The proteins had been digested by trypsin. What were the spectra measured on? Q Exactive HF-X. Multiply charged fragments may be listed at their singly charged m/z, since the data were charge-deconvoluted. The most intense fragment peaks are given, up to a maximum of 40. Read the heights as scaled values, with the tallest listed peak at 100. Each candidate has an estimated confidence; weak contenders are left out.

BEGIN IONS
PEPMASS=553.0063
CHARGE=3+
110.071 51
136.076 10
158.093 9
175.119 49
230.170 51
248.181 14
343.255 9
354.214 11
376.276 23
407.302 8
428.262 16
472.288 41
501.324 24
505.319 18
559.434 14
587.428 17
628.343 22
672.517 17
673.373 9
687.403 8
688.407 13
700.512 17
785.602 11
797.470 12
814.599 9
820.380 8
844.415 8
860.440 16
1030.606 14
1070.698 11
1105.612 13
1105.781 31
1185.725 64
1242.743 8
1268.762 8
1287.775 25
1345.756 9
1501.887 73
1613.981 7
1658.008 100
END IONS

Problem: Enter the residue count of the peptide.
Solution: 10 residues long.

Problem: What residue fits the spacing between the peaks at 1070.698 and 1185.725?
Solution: Difference 115.027, in line with aspartate (D) (residue mass 115.027).

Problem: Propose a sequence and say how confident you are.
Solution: [+229.1629]-K[+229.1629]LLQEDTPVR
Confidence: 0.99
Alternative assignments: none in contention

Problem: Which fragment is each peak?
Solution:
158.093 → y1-NH3
175.119 → y1
230.170 → tag ion
354.214 → y3-NH3
407.302 → b3^2+
472.288 → y4
559.434 → a1
587.428 → b1
672.517 → a2
700.512 → b2
785.602 → a3
844.415 → y7
1070.698 → b5
1185.725 → b6
1268.762 → b7-H2O

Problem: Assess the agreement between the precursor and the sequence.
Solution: The computed m/z is 553.0065; the error is therefore -0.3 ppm.

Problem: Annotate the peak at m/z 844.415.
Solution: m/z 844.415 = y7; the last 7 residues (QEDTPVR), charge 1+.

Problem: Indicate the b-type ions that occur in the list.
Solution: b1, b2, b3, b5 and b6.